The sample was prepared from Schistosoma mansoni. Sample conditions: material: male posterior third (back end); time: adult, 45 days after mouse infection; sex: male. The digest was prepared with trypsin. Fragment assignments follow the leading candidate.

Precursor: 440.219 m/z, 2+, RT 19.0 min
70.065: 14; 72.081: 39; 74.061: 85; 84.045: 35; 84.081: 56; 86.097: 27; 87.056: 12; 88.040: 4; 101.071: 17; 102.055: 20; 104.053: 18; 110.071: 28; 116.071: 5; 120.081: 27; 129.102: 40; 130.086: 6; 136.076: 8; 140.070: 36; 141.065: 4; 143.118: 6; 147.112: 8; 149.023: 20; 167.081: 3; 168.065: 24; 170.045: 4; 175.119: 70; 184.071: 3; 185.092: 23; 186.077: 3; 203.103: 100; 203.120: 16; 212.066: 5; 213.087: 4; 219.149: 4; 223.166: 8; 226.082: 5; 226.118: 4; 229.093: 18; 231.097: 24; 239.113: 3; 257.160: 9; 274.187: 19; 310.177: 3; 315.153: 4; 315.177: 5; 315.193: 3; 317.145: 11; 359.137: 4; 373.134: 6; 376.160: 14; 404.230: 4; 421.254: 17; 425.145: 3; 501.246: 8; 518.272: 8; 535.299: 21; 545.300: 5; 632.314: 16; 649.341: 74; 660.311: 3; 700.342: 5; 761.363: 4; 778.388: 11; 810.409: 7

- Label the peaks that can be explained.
  a2 at 203.10, a1 at 74.06, y5 at 649.34, y1 at 175.12, V immonium at 72.08, E-H2O immonium at 84.05, F immonium at 120.08, b2 at 231.10, y4 at 535.30, E immonium at 102.06, y2 at 274.19, NN internal at 229.09, y3 at 421.25, y5-NH3 at 632.31, NNF internal at 376.16, N immonium at 87.06, y6 at 778.39, a3 at 317.15, y2-NH3 at 257.16, y4-NH3 at 518.27, b2-H2O at 213.09, y3-NH3 at 404.23, y6-NH3 at 761.36

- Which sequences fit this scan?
  TENNFVR [very strong, 99%]

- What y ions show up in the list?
  y1, y2, y3, y4, y5 and y6.

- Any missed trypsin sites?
  No missed cleavages.